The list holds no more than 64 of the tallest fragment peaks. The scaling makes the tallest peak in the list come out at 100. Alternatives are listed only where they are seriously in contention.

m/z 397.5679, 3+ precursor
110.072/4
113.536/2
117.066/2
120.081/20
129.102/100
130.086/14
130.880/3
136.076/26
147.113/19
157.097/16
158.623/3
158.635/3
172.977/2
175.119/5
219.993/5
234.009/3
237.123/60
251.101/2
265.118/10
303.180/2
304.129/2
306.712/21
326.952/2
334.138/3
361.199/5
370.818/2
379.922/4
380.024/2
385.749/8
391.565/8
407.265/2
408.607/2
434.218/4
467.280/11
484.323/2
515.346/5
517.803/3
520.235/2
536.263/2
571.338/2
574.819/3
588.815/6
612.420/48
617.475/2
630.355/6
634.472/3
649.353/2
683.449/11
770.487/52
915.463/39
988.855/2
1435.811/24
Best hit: GVTYSAPLRVK - 0.99
Modified residues: none | Monoisotopic mass: 1189.6819 Da | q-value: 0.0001 | Neutral mass: 1189.682 Da
Peak annotations: 129.102 a(2); 237.123 int(TY-CO); 770.487 y(7); 612.420 y(5); 136.076 immonium Y; 306.712 y(5)++; 147.113 y(1); 157.097 b(2); 130.086 y(1)-NH3; 467.280 y(8)++; 683.449 y(6); 265.118 int(TY); 391.565 parent-H2O+++; 385.749 y(7)++; 517.803 y(9)++; 251.101 int(YS)

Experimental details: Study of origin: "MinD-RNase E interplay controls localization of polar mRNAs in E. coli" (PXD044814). organism=Escherichia coli. Experimental condition: strain: chi1488 (minicell-producing); material: minicells (cell poles); extract: anti-GFP pull-down of MS2-GFP-bound RNA, on-bead tryptic digest. Digestion: trypsin. Source instrument: Q Exactive Plus. The peak lists were processed by MaxQuant, which moves fragments of known charge to their 1+ m/z.